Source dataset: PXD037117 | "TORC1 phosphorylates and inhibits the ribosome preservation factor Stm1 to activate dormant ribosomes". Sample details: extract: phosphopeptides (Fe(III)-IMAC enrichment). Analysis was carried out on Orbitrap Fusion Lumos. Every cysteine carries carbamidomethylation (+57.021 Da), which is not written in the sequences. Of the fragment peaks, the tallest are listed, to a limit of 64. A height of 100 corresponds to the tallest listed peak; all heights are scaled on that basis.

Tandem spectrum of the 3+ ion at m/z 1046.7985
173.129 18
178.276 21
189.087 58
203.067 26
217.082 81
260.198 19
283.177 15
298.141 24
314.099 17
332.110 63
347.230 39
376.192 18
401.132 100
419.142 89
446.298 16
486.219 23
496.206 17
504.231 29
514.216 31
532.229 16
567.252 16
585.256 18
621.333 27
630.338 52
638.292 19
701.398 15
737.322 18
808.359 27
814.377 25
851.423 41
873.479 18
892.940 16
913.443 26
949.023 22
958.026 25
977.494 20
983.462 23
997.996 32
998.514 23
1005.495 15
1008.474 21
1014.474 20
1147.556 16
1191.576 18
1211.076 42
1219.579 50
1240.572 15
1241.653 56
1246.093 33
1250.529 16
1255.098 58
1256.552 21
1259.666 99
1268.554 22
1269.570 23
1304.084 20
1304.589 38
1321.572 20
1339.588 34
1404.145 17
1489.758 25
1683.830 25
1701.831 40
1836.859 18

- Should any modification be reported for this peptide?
  Yes, it has phosphorylation on T14.

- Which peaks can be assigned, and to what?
  260.198 -> y2; 347.230 -> y3; 446.298 -> y4; 977.494 -> y8; 1259.666 -> y11; 630.338 -> y11++; 1489.758 -> y13; 1701.831 -> y15; 851.423 -> y15++; 1304.084 -> y24++; 1404.145 -> y26++; 217.082 -> b2; 332.110 -> b3; 419.142 -> b4; 532.229 -> b5; 585.256 -> b12++; 1256.552 -> b13; 701.398 -> y6-H2O; 1241.653 -> y11-H2O; 621.333 -> y11-H2O++; 1683.830 -> y15-H2O; 892.940 -> y16-H3PO4++; 1147.556 -> y21-H3PO4++; 1219.579 -> y23-H3PO4++; 1255.098 -> y24-H3PO4++; 314.099 -> b3-H2O; 401.132 -> b4-H2O; 514.216 -> b5-H2O; 1339.588 -> b14-H3PO4; 189.087 -> a2; 504.231 -> a5; 203.067 -> internal DS; 283.177 -> internal PGK; 1304.589 -> y24++ 13C

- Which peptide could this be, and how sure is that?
  SEDSIAGSGVEHST[+79.9663]PDTEPGKEESWVSIK
ID confidence: good, 95%

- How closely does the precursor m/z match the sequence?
  The error is +0.7 ppm, given a calculated m/z of 1046.7977.

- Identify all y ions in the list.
  y2, y3, y4, y8, y11, y13, y15, y24 and y26.

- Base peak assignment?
  The peak at m/z 401.132 belongs to b4-H2O, i.e. the first 4 residues (SEDS), charge 1+ after loss of water.